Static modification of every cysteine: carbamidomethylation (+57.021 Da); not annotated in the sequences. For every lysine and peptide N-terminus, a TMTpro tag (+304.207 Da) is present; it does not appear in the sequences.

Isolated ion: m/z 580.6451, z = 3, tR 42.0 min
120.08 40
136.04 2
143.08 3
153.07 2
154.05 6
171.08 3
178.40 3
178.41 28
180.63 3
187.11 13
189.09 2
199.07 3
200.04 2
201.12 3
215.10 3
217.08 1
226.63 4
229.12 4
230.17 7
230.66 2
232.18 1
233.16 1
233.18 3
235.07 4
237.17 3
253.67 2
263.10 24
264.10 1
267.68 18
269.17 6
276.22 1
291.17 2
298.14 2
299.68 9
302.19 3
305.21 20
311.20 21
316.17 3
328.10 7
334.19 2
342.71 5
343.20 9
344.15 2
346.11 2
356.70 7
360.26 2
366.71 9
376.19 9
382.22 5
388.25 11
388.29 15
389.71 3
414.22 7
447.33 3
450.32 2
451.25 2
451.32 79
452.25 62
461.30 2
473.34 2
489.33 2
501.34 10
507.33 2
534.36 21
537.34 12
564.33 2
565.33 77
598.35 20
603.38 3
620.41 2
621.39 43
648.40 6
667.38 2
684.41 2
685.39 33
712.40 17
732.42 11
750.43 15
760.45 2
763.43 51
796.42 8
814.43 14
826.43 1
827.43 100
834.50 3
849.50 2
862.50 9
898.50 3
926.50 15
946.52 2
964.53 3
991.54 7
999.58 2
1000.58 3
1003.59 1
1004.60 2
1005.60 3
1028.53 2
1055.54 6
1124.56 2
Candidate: M(+15.99)IFDVESM(+15.99)K
Estimated probability: 0.99
Other possibilities: none found
Modified residues: oxidation on M1 and oxidation on M8
Chemical formula: C64[13C]14H128N12[15N]4O23S2
Precursor mass error: +0.2 ppm
Intensity explained: 79%
Order not shown by the fragments: none
Identified fragments: 827.43 -> b4 | 451.32 -> y1 | 565.33 -> b2 | 452.25 -> b1 | 763.43 -> b4-CH4SO | 621.39 -> y3-CH4SO | 120.08 -> imm F | 685.39 -> y3 | 263.10 -> internal-FD | 534.36 -> y2-CH4SO | 311.20 -> y3-CH4SO^2 | 305.21 -> tag ion | 598.35 -> y2 | 267.68 -> y2-CH4SO^2 | 712.40 -> b3 | 750.43 -> y4-CH4SO | 926.50 -> b5 | 814.43 -> y4 | 187.11 -> internal-DV-CO | 537.34 -> a2 | 501.34 -> b2-CH4SO | 299.68 -> y2^2 | 862.50 -> b5-CH4SO | 343.20 -> y3^2 | 376.19 -> internal-IFD | 796.42 -> y4-H2O | 991.54 -> b6-CH4SO | 648.40 -> b3-CH4SO | 1055.54 -> b6 | 235.07 -> internal-SM(+15.99) | 229.12 -> internal-VE | 215.10 -> internal-DV | 199.07 -> internal-ES-H2O | 201.12 -> internal-VE-CO | 964.53 -> y6-CH4SO | 898.50 -> a5 | 849.50 -> y5-CH4SO | 684.41 -> a3 | 667.38 -> y3-H2O | 1124.56 -> b7-H2O | 1028.53 -> y6 | 189.09 -> internal-ES-CO | 291.17 -> y2-NH3^2 | 344.15 -> internal-DVE | 334.19 -> y3-H2O^2 | 217.08 -> internal-ES

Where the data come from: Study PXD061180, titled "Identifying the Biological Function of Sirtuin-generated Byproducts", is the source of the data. Source organism: Homo sapiens. Experimental condition: strain: HCT116; material: cell lysate; extract: soluble fraction after 48-58 °C heat gradient; multiplexed treatments: water control, O-acetyl-ADP-ribose, ADP-ribose, nicotinamide, NAD, AMP (1 mM each). The protein sample was treated with trypsin for digestion. Precursors were fragmented using HCD; instrument: Orbitrap Fusion Lumos.